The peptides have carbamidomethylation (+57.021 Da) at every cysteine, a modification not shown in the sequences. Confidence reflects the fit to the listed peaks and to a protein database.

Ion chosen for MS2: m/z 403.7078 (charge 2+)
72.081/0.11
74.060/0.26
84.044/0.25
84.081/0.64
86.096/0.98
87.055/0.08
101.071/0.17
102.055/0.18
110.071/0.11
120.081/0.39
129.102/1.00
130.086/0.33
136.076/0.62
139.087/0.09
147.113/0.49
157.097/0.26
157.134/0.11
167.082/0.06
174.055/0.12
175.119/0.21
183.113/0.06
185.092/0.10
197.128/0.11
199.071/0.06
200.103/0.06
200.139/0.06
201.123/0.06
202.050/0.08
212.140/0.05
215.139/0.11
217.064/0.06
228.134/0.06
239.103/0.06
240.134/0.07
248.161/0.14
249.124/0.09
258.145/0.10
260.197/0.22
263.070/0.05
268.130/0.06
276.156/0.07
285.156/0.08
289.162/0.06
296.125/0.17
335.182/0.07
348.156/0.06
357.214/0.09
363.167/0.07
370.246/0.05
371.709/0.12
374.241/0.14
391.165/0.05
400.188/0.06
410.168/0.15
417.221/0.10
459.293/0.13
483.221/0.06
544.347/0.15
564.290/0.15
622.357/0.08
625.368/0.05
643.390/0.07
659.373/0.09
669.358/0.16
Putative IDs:
1. M[+15.9949]DGLNIK, probability 99%
Modified residues: oxidation on M1
Theoretical neutral mass: 805.4004 Da
Precursor mass error: +0.8 ppm
Backbone bonds with an ion: 5 of 6
Order not shown by the fragments: G3-L4
Annotation:
72.081/0.11 (unknown)
74.060/0.26 (unknown)
84.044/0.25 (unknown)
84.081/0.64 (Imm-K-NH3)
86.096/0.98 (Imm-L/I)
87.055/0.08 (Imm-N)
101.071/0.17 (unknown)
102.055/0.18 (unknown)
110.071/0.11 (unknown)
120.081/0.39 (unknown)
129.102/1.00 (y1-H2O)
130.086/0.33 (y1-NH3)
136.076/0.62 (unknown)
139.087/0.09 (unknown)
147.113/0.49 (y1)
157.097/0.26 (unknown)
157.134/0.11 (unknown)
167.082/0.06 (unknown)
174.055/0.12 (unknown)
175.119/0.21 (unknown)
183.113/0.06 (unknown)
185.092/0.10 (unknown)
197.128/0.11 (unknown)
199.071/0.06 (b2-CH4SO)
200.103/0.06 (unknown)
200.139/0.06 (unknown)
201.123/0.06 (unknown)
202.050/0.08 (unknown)
212.140/0.05 (unknown)
215.139/0.11 (unknown)
217.064/0.06 (unknown)
228.134/0.06 (unknown)
239.103/0.06 (unknown)
240.134/0.07 (unknown)
248.161/0.14 (unknown)
249.124/0.09 (unknown)
258.145/0.10 (unknown)
260.197/0.22 (y2)
263.070/0.05 (b2)
268.130/0.06 (unknown)
276.156/0.07 (unknown)
285.156/0.08 (internal-GLN)
289.162/0.06 (unknown)
296.125/0.17 (unknown)
335.182/0.07 (unknown)
348.156/0.06 (unknown)
357.214/0.09 (y3-NH3)
363.167/0.07 (unknown)
370.246/0.05 (unknown)
371.709/0.12 (prec-CH4SO++)
374.241/0.14 (y3)
391.165/0.05 (unknown)
400.188/0.06 (internal-DGLN)
410.168/0.15 (unknown)
417.221/0.10 (unknown)
459.293/0.13 (unknown)
483.221/0.06 (b5-CH4SO)
544.347/0.15 (y5)
564.290/0.15 (unknown)
622.357/0.08 (unknown)
625.368/0.05 (unknown)
643.390/0.07 (unknown)
659.373/0.09 (y6)
669.358/0.16 (unknown)

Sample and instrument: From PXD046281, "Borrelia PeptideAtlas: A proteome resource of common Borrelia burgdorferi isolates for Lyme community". Species of origin: Borreliella burgdorferi. Sample conditions: run type: fraction series; strain: B31-5A4; extract: total proteome, high pH reversed-phase fractionation; fraction: fraction 12.